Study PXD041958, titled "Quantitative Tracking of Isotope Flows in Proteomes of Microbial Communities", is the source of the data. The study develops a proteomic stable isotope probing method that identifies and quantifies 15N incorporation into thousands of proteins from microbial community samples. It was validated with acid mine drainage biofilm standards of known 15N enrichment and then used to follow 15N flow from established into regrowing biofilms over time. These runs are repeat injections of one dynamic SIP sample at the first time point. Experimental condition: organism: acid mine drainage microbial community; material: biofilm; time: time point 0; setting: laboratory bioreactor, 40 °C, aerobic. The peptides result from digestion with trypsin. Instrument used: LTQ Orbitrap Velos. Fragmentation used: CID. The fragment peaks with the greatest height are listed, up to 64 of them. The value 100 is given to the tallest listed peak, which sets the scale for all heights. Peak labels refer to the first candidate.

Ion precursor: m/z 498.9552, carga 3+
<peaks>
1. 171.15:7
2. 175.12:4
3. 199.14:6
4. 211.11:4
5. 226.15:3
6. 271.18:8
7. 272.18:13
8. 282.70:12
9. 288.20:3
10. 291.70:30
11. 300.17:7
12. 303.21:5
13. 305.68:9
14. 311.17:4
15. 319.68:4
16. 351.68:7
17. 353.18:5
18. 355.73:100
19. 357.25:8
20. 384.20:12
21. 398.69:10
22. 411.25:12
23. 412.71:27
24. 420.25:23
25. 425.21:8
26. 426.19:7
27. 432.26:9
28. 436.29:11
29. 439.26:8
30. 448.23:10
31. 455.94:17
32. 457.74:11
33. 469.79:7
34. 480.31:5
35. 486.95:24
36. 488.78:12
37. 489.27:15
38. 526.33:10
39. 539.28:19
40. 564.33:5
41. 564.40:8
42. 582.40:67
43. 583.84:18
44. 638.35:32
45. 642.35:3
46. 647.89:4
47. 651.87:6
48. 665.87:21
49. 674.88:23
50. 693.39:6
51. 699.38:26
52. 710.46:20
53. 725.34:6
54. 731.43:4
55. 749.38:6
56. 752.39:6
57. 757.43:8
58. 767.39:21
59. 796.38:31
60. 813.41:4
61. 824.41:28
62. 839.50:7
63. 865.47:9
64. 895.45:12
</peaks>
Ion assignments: 226.15 int. PK; 291.70 y5++; 311.17 b3-H2O; 319.68 b6-H2O++; 355.73 y7++; 357.25 y3; 384.20 b7-H2O++; 411.25 y8-H2O++; 412.71 b8-H2O++; 420.25 y8++; 426.19 b4-H2O; 432.26 y12+++; 436.29 int. PKPL; 448.23 b9-H2O++; 455.94 y13+++; 469.79 y9++; 526.33 y10++; 539.28 b5-H2O; 582.40 y5; 583.84 y11++; 638.35 b6-H2O; 647.89 y12++; 665.87 b13-H2O++; 674.88 b13++; 710.46 y7; 767.39 b7-H2O; 824.41 b8-H2O; 839.50 y8; 895.45 b9-H2O
Match: EAKDLVEGAPKPLK (0.50) or EAKDLVEGAPKPIK (0.50)
Leucine and isoleucine cannot be told apart here.
Precursor neutral mass: 1493.844 Da